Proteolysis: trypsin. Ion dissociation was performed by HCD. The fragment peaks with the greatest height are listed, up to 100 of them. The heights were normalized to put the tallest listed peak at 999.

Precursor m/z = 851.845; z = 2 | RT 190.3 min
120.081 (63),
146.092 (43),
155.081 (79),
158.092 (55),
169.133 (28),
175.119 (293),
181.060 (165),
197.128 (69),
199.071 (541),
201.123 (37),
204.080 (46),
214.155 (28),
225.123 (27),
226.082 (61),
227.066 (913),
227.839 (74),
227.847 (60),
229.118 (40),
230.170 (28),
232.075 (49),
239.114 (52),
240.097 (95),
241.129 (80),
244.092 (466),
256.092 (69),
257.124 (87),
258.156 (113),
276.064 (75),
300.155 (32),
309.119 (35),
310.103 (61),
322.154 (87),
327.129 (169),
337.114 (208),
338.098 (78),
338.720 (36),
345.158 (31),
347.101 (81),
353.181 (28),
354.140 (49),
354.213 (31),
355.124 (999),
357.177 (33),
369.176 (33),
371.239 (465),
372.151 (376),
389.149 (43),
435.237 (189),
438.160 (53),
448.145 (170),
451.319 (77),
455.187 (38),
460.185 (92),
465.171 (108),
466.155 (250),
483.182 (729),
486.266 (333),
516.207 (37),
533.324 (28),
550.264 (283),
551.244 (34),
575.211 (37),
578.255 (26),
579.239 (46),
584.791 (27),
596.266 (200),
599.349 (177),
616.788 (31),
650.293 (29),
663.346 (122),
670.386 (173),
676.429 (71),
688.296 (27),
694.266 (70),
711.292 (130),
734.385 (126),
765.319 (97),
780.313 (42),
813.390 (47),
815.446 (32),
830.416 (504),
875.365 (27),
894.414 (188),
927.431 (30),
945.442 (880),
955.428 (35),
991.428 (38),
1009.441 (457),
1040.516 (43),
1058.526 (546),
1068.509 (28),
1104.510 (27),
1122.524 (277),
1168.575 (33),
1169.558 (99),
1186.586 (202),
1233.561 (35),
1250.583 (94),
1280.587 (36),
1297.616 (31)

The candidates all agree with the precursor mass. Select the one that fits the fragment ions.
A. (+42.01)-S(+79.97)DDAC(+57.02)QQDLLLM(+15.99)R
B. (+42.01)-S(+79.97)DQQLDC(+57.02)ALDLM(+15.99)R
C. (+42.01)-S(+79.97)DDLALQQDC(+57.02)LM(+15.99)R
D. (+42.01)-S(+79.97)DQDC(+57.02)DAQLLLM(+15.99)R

(+42.01)-S(+79.97)DQQLDC(+57.02)ALDLM(+15.99)R, option B. b and y ions matched in the spectrum: 3 for A, 10 for B, 3 for C and 4 for D.

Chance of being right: 99%
Annotated peaks: 355.124 [b3-H3PO4] | 227.066 [b2-H3PO4] | 945.442 [y8-CH4SO] | 483.182 [b4-H3PO4] | 1058.526 [y9-CH4SO] | 830.416 [y7-CH4SO] | 371.239 [y3-CH4SO] | 1009.441 [y8] | 372.151 [int. DQQ] | 486.266 [y4-CH4SO] | 175.119 [y1] | 550.264 [y4] | 1122.524 [y9] | 1186.586 [y10-CH4SO] | 596.266 [b5-H3PO4] | 435.237 [y3] | 894.414 [y7] | 599.349 [y5-CH4SO] | 670.386 [y6-CH4SO] | 711.292 [b6-H3PO4] | 734.385 [y6] | 663.346 [y5] | 258.156 [y2-CH4SO] | 1250.583 [y10] | 460.185 [int. LDC(+57.02)A] | 322.154 [y2] | 347.101 [int. DC(+57.02)A] | 158.092 [y1-NH3] | 389.149 [int. LDC(+57.02)] | 991.428 [y8-H2O] | 1233.561 [y10-NH3] | 357.177 [int. QLD] | 300.155 [int. ALD] | 616.788 [y10-H2O(2+)] | 345.158 [int. C(+57.02)AL] | 1104.510 [y9-H2O]